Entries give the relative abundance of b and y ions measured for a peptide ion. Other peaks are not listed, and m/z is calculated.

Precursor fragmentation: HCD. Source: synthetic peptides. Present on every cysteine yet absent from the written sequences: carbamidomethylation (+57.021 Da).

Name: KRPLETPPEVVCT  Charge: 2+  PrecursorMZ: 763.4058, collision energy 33
1. 120.066 (I=146) y_1
2. 280.096 (I=999) y_2
3. 285.203 (I=122) b_2
4. 379.165 (I=122) y_3
5. 411.745 (I=98) b_7²⁺
6. 460.272 (I=73) b_8²⁺
7. 524.793 (I=634) b_9²⁺
8. 574.327 (I=731) b_10²⁺
9. 623.861 (I=268) b_11²⁺
10. 624.383 (I=244) b_5
11. 703.877 (I=122) b_12²⁺
12. 725.430 (I=171) b_6
13. 801.381 (I=195) y_7
14. 822.483 (I=24) b_7
15. 1147.647 (I=292) b_10
16. 1246.715 (I=268) b_11

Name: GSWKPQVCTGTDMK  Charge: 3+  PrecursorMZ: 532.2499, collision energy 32
1. 145.061 (I=340) b_2
2. 147.113 (I=330) y_1
3. 278.153 (I=859) y_2
4. 331.140 (I=40) b_3
5. 342.677 (I=70) b_6²⁺
6. 392.211 (I=40) b_7²⁺
7. 393.180 (I=140) y_3
8. 406.667 (I=60) y_7²⁺
9. 459.235 (I=70) b_4
10. 494.228 (I=150) y_4
11. 551.249 (I=609) y_5
12. 568.757 (I=390) y_10²⁺
13. 632.805 (I=719) y_11²⁺
14. 652.297 (I=999) y_6
15. 684.346 (I=719) b_6
16. 725.844 (I=170) y_12²⁺
17. 783.415 (I=360) b_7
18. 812.328 (I=819) y_7
19. 911.396 (I=270) y_8
20. 1136.507 (I=709) y_10

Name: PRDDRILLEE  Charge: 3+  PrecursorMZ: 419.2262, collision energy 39
1. 148.060 (I=480) y_1
2. 254.161 (I=80) b_2
3. 320.662 (I=999) b_5²⁺
4. 369.188 (I=130) b_3
5. 377.204 (I=380) b_6²⁺
6. 433.746 (I=539) b_7²⁺
7. 484.215 (I=130) b_4
8. 490.288 (I=110) b_8²⁺
9. 554.809 (I=50) b_9²⁺
10. 640.316 (I=10) b_5
11. 753.400 (I=20) b_6
12. 866.484 (I=30) b_7

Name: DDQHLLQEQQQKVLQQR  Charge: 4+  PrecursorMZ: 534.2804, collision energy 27
1. 175.119 (I=109) y_1
2. 231.061 (I=174) b_2
3. 272.664 (I=22) y_4²⁺
4. 303.178 (I=109) y_2
5. 361.677 (I=130) b_6²⁺
6. 385.891 (I=22) y_9³⁺
7. 386.245 (I=65) y_6²⁺
8. 425.706 (I=152) b_7²⁺
9. 431.236 (I=369) y_3
10. 450.275 (I=130) y_7²⁺
11. 471.592 (I=65) y_11³⁺
12. 490.228 (I=109) b_8²⁺
13. 496.179 (I=174) b_4
14. 509.286 (I=65) y_12³⁺
15. 514.304 (I=369) y_8²⁺
16. 544.320 (I=413) y_4
17. 554.257 (I=22) b_9²⁺
18. 578.333 (I=456) y_9²⁺
19. 592.667 (I=87) y_14³⁺
20. 609.263 (I=586) b_5
21. 635.354 (I=152) y_15³⁺
22. 642.855 (I=999) y_10²⁺
23. 673.696 (I=109) y_16³⁺
24. 706.884 (I=630) y_11²⁺
25. 722.347 (I=543) b_6
26. 763.426 (I=130) y_12²⁺
27. 771.484 (I=87) y_6
28. 795.897 (I=87) b_13²⁺
29. 819.968 (I=43) y_13²⁺
30. 850.405 (I=239) b_7
31. 899.542 (I=65) y_7
32. 979.448 (I=87) b_8
33. 1027.601 (I=43) y_8

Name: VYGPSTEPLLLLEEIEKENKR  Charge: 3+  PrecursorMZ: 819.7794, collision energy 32
1. 175.119 (I=110) y_1
2. 263.139 (I=190) b_2
3. 303.214 (I=20) y_2
4. 320.160 (I=80) b_3
5. 402.222 (I=10) y_6²⁺
6. 417.257 (I=50) y_3
7. 458.764 (I=20) y_7²⁺
8. 523.285 (I=20) y_8²⁺
9. 546.299 (I=80) y_4
10. 587.807 (I=20) y_9²⁺
11. 644.349 (I=50) y_10²⁺
12. 674.394 (I=90) y_5
13. 700.891 (I=80) y_11²⁺
14. 757.433 (I=90) y_12²⁺
15. 803.437 (I=90) y_6
16. 813.975 (I=40) y_13²⁺
17. 862.501 (I=999) y_14²⁺
18. 916.521 (I=90) y_7
19. 927.023 (I=170) y_15²⁺
20. 977.546 (I=200) y_16²⁺
21. 1021.062 (I=240) y_17²⁺
22. 1045.564 (I=110) y_8
23. 1069.589 (I=140) y_18²⁺
24. 1098.099 (I=440) y_19²⁺
25. 1174.606 (I=150) y_9
26. 1179.631 (I=40) y_20²⁺
27. 1287.690 (I=180) y_10
28. 1400.774 (I=130) y_11
29. 1513.858 (I=40) y_12
30. 1626.943 (I=10) y_13
31. 1723.995 (I=110) y_14

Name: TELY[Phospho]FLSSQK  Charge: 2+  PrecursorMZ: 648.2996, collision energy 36
1. 147.113 (I=260) y_1
2. 231.098 (I=999) b_2
3. 275.171 (I=130) y_2
4. 344.182 (I=120) b_3
5. 362.203 (I=410) y_3
6. 449.235 (I=709) y_4
7. 533.254 (I=60) y_8²⁺
8. 562.320 (I=320) y_5
9. 587.211 (I=140) b_4
10. 709.388 (I=500) y_6
11. 734.280 (I=20) b_5
12. 952.418 (I=549) y_7
13. 1065.502 (I=380) y_8

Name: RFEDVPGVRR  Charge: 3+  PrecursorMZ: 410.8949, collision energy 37
1. 175.119 (I=500) y_1
2. 215.648 (I=10) y_3²⁺
3. 292.685 (I=470) y_5²⁺
4. 304.177 (I=80) b_2
5. 342.219 (I=300) y_6²⁺
6. 433.219 (I=200) b_3
7. 464.254 (I=10) y_8²⁺
8. 487.310 (I=70) y_4
9. 537.788 (I=80) y_9²⁺
10. 548.246 (I=999) b_4
11. 584.363 (I=160) y_5
12. 647.315 (I=90) b_5
13. 683.431 (I=20) y_6
14. 801.389 (I=10) b_7
15. 900.457 (I=20) b_8

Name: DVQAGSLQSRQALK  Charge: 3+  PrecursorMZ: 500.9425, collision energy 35
1. 147.113 (I=999) y_1
2. 215.103 (I=394) b_2
3. 260.197 (I=289) y_2
4. 331.234 (I=53) y_3
5. 343.161 (I=158) b_3
6. 351.716 (I=53) y_6²⁺
7. 414.198 (I=53) b_4
8. 415.746 (I=131) y_7²⁺
9. 472.288 (I=210) y_8²⁺
10. 515.804 (I=158) y_9²⁺
11. 544.315 (I=789) y_10²⁺
12. 579.833 (I=946) y_11²⁺
13. 643.862 (I=421) y_12²⁺
14. 702.426 (I=210) y_6
15. 830.484 (I=210) y_7
16. 943.568 (I=53) y_8
17. 1087.622 (I=131) y_10

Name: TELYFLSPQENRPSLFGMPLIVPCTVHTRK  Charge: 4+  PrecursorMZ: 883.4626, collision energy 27
1. 147.113 (I=60) y_1
2. 231.098 (I=719) b_2
3. 344.182 (I=619) b_3
4. 404.262 (I=40) y_3
5. 451.237 (I=40) y_7²⁺
6. 499.764 (I=340) y_8²⁺
7. 507.245 (I=140) b_4
8. 549.298 (I=100) y_9²⁺
9. 605.840 (I=80) y_10²⁺
10. 640.389 (I=40) y_5
11. 654.313 (I=120) b_5
12. 710.908 (I=280) y_12²⁺
13. 741.437 (I=40) y_6
14. 767.397 (I=60) b_6
15. 854.429 (I=40) b_7
16. 878.473 (I=60) y_15²⁺
17. 893.140 (I=579) y_23³⁺
18. 922.151 (I=559) y_24³⁺
19. 959.846 (I=340) y_25³⁺
20. 990.497 (I=20) b_17²⁺
21. 998.520 (I=999) y_8
22. 1008.869 (I=440) y_26³⁺
23. 1063.223 (I=220) y_27³⁺
24. 1079.541 (I=60) b_9
25. 1097.588 (I=300) y_9
26. 1100.918 (I=100) y_28³⁺
27. 1210.672 (I=100) y_10
28. 1323.757 (I=60) y_11
29. 1339.207 (I=80) y_23²⁺
30. 1382.723 (I=100) y_24²⁺
31. 1420.809 (I=140) y_12

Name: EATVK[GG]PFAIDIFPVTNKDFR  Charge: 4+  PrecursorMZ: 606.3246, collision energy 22
1. 201.087 (I=50) b_2
2. 302.135 (I=20) b_3
3. 322.187 (I=130) y_2
4. 401.203 (I=10) b_4
5. 451.238 (I=20) y_11³⁺
6. 479.753 (I=20) b_8²⁺
7. 488.764 (I=160) y_8²⁺
8. 488.933 (I=190) y_12³⁺
9. 512.612 (I=20) y_13³⁺
10. 536.295 (I=20) b_9²⁺
11. 562.298 (I=300) y_9²⁺
12. 593.809 (I=20) b_10²⁺
13. 593.986 (I=340) y_15³⁺
14. 618.840 (I=240) y_10²⁺
15. 643.341 (I=40) b_5
16. 674.698 (I=290) y_16³⁺
17. 676.354 (I=999) y_11²⁺
18. 707.721 (I=80) y_17³⁺
19. 732.896 (I=390) y_12²⁺
20. 741.404 (I=190) y_18³⁺
21. 765.083 (I=20) y_19³⁺
22. 768.414 (I=200) y_13²⁺
23. 780.400 (I=10) y_6
24. 841.949 (I=50) y_14²⁺
25. 890.475 (I=150) y_15²⁺
26. 958.499 (I=50) b_8
27. 976.521 (I=40) y_8

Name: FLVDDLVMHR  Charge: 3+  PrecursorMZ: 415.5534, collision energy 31
1. 175.119 (I=240) y_1
2. 222.113 (I=30) y_3²⁺
3. 261.160 (I=170) b_2
4. 271.647 (I=30) y_4²⁺
5. 312.178 (I=210) y_2
6. 328.189 (I=90) y_5²⁺
7. 385.703 (I=80) y_6²⁺
8. 443.218 (I=999) y_3
9. 475.255 (I=10) b_4
10. 492.750 (I=150) y_8²⁺
11. 542.287 (I=509) y_4
12. 549.292 (I=20) y_9²⁺
13. 590.282 (I=40) b_5
14. 655.371 (I=190) y_5
15. 770.398 (I=290) y_6
16. 885.425 (I=480) y_7
17. 984.493 (I=30) y_8

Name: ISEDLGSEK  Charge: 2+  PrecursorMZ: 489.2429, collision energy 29
1. 147.113 (I=20) y_1
2. 201.123 (I=160) b_2
3. 276.155 (I=20) y_2
4. 363.187 (I=30) y_3
5. 420.209 (I=110) y_4
6. 445.193 (I=20) b_4
7. 533.293 (I=150) y_5
8. 648.320 (I=160) y_6
9. 777.362 (I=390) y_7
10. 864.395 (I=999) y_8

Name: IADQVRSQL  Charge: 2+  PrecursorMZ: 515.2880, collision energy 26
1. 132.102 (I=50) y_1
2. 185.128 (I=420) b_2
3. 260.160 (I=50) y_2
4. 300.155 (I=100) b_3
5. 347.193 (I=30) y_3
6. 423.227 (I=50) y_7²⁺
7. 428.214 (I=60) b_4
8. 449.741 (I=90) b_8²⁺
9. 458.746 (I=40) y_8²⁺
10. 503.294 (I=240) y_4
11. 527.282 (I=40) b_5
12. 602.362 (I=220) y_5
13. 683.383 (I=80) b_6
14. 730.421 (I=200) y_6
15. 845.448 (I=999) y_7
16. 898.474 (I=80) b_8
17. 916.485 (I=649) y_8

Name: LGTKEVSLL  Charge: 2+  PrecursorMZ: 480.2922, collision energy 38
1. 132.102 (I=999) y_1
2. 171.113 (I=130) b_2
3. 245.186 (I=200) y_2
4. 272.160 (I=60) b_3
5. 400.255 (I=50) b_4
6. 529.298 (I=280) b_5
7. 628.366 (I=170) b_6
8. 688.424 (I=40) y_6
9. 715.398 (I=470) b_7
10. 828.483 (I=70) b_8
11. 846.493 (I=40) y_8